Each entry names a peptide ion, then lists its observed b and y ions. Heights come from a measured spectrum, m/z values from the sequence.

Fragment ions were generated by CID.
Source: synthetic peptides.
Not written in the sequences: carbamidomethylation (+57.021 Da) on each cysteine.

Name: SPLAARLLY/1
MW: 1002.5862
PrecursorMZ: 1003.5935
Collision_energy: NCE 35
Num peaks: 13
295.165 1 y2
298.176 4 b3
369.213 8 b4
408.249 2 y3
440.250 10 b5
564.350 6 y4
596.352 60 b6
635.388 7 y5
706.425 15 y6
709.436 29 b7
819.509 14 y7
822.520 100 b8
916.561 5 y8

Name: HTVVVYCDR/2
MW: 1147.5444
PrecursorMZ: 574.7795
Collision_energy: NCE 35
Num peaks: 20
175.119 7 y1
219.129 1 b4^2+
239.114 41 b2
290.146 1 y2
338.182 9 b3
406.192 1 y6^2+
430.210 1 b7^2+
437.251 17 b4
450.177 7 y3
455.726 1 y7^2+
506.250 1 y8^2+
536.319 13 b5
613.240 28 y4
699.382 4 b6
712.308 38 y5
811.377 59 y6
859.413 1 b7
910.445 100 y7
974.440 9 b8
1011.493 35 y8

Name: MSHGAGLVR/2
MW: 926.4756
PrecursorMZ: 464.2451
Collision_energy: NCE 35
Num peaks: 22
175.119 1 y1
207.084 1 b4^2+
219.080 1 b2
258.169 1 y5^2+
271.113 1 b6^2+
274.187 1 y2
286.679 1 y6^2+
327.655 1 b7^2+
355.209 100 y7^2+
377.189 1 b8^2+
387.271 1 y3
398.725 12 y8^2+
413.160 2 b4
444.293 6 y4
484.197 2 b5
515.330 5 y5
541.219 1 b6
572.352 24 y6
654.303 1 b7
709.410 4 y7
753.371 2 b8
796.442 3 y8

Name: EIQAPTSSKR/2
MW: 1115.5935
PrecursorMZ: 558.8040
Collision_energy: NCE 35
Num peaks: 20
175.119 5 y1
243.134 2 b2
303.214 3 y2
338.193 3 y6^2+
371.193 16 b3
373.711 6 y7^2+
390.246 6 y3
437.741 25 y8^2+
442.230 9 b4
477.278 7 y4
494.283 20 y9^2+
539.282 5 b5
578.326 5 y5
640.330 1 b6
675.378 100 y6
746.416 45 y7
814.394 1 b8
874.474 15 y8
942.489 3 b9
987.558 1 y9

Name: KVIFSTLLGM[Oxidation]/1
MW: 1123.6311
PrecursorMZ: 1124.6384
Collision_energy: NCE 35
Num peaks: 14
336.159 1 y3
341.255 1 b3
449.243 2 y4
488.323 2 b4
550.291 1 y5
575.355 3 b5
637.323 2 y6
676.403 6 b6
784.391 4 y7
789.487 37 b7
897.475 3 y8
902.571 100 b8
959.592 39 b9
996.543 1 y9

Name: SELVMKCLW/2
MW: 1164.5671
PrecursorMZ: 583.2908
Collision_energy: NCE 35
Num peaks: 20
205.097 28 y1
217.082 15 b2
318.181 5 y2
330.166 29 b3
369.177 1 y5^2+
418.712 1 y6^2+
424.704 1 b7^2+
429.234 24 b4
475.254 11 y7^2+
478.212 6 y3
481.246 4 b8^2+
539.775 1 y8^2+
560.275 20 b5
606.307 22 y4
688.370 3 b6
737.347 54 y5
836.416 30 y6
848.400 8 b7
949.500 21 y7
961.485 100 b8

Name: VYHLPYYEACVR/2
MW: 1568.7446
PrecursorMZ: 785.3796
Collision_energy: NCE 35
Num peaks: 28
263.139 1 b2
274.187 1 y2
387.203 1 b6^2+
400.198 31 b3
434.218 1 y3
468.734 1 b7^2+
505.255 2 y4
513.282 22 b4
529.242 1 y8^2+
533.256 1 b8^2+
585.784 2 y9^2+
610.335 1 b5
634.298 2 y5
654.314 22 y10^2+
698.324 1 b11^2+
735.845 2 y11^2+
773.398 1 b6
797.361 2 y6
936.461 1 b7
960.424 2 y7
1057.477 100 y8
1065.504 2 b8
1136.541 1 b9
1170.561 14 y9
1296.572 1 b10
1307.620 1 y10
1395.640 1 b11
1470.683 1 y11

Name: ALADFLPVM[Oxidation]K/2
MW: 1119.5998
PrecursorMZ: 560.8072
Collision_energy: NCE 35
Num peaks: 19
185.128 8 b2
256.166 4 b3
294.148 2 y2
371.193 9 b4
375.715 2 y6^2+
393.217 1 y3
433.228 1 y7^2+
468.747 9 y8^2+
490.269 100 y4
518.261 18 b5
525.289 1 y9^2+
603.353 26 y5
631.345 68 b6
728.398 1 b7
750.422 13 y6
827.466 2 b8
865.449 14 y7
936.486 26 y8
974.502 6 b9